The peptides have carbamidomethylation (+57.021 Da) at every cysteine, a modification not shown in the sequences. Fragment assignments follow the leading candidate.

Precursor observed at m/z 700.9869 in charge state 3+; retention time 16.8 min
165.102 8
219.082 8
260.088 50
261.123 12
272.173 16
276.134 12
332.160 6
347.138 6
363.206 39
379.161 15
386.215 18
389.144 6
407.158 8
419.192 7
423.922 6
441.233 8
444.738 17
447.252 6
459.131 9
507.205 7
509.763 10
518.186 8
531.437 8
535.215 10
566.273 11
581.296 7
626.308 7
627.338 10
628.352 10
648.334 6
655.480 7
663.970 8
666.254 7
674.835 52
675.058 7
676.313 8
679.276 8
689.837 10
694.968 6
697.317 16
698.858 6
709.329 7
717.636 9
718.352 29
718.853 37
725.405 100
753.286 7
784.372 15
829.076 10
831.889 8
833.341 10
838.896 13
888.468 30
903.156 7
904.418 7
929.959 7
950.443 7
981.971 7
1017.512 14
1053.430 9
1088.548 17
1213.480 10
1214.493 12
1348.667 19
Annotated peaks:
ion	m/z
y2	272.17
y3	386.22
y4	628.35
y5	725.41
y5++	363.21
y6	888.47
y6++	444.74
y7	1017.51
y8	1088.55
y9++	626.31
y10	1348.67
y10++	674.84
y11++	718.35
b3	260.09
b4	407.16
b5	535.22
b6	666.25
b7	753.29
b11	1213.48
y13-H2O++	838.90
b4-H2O	389.14
b5-NH3	518.19
a4	379.16
internal MS	219.08
internal PY	261.12
internal FQ	276.13
internal PYA	332.16
internal QMS	347.14
internal SPYA	419.19
y11++ isotope	718.85
b11 isotope	1214.49
Match: SGDFQMSPYAEYPK(+114.04)NPR, confident, 99%
PTMs: a diglycine remnant of ubiquitin on K14
Elemental formula: C92H133N25O30S
Calculated monoisotopic mass: 2099.9371 Da
Mass error: +0.8 ppm
Explained intensity: 69%
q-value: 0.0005
Protein: Protein HEG homolog 1 (HEG1, Q9ULI3)
Location: 1287-1303
Protein's organism: Homo sapiens
Observed mass: 2099.939 Da
Order not shown by the fragments: S1-D3, P16-R17

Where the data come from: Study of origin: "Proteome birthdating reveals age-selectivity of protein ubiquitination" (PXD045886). The sample comes from Homo sapiens. The study develops proteome birthdating, which barcodes proteins by their time of synthesis with NeuCode isotopic lysine labels, to measure turnover and the age distribution of ubiquitinated proteins in human cells. These two runs are vehicle (DMSO) treated replicates. Sample details: treatment: vehicle (DMSO). Digestion was done with trypsin. Instrument = Orbitrap Fusion Lumos; fragmentation = HCD.